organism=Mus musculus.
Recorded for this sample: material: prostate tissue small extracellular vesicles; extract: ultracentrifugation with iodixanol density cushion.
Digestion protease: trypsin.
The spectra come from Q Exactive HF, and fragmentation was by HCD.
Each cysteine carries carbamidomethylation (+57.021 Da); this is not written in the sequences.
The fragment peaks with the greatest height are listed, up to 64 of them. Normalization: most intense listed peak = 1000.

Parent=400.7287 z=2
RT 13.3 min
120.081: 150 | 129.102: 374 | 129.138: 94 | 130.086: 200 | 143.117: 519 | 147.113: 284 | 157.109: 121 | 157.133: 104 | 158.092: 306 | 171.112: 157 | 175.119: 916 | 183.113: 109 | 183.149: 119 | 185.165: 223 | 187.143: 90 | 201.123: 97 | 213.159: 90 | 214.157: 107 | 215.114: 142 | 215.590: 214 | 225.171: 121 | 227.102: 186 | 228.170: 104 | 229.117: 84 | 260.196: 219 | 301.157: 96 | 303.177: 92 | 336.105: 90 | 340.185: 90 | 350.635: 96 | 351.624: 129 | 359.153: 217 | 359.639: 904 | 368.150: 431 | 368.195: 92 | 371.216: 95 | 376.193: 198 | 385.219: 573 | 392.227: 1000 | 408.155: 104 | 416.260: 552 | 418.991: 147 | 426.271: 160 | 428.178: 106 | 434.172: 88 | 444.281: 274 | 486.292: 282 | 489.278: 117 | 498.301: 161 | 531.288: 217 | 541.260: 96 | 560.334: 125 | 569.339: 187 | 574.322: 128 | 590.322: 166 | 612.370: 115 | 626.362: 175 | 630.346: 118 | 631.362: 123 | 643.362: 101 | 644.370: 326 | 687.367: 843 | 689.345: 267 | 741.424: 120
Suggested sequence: IGGSPEIK
Est. probability: 75%
Other possibilities: none
Measured neutral mass: 799.443 Da
Identified fragments: 129.102: y1-H2O; 130.086: y1-NH3; 143.117: a2; 147.113: y1; 171.112: b2; 260.196: y2; 486.292: y4; 541.260: b6; 630.346: y6; 687.367: y7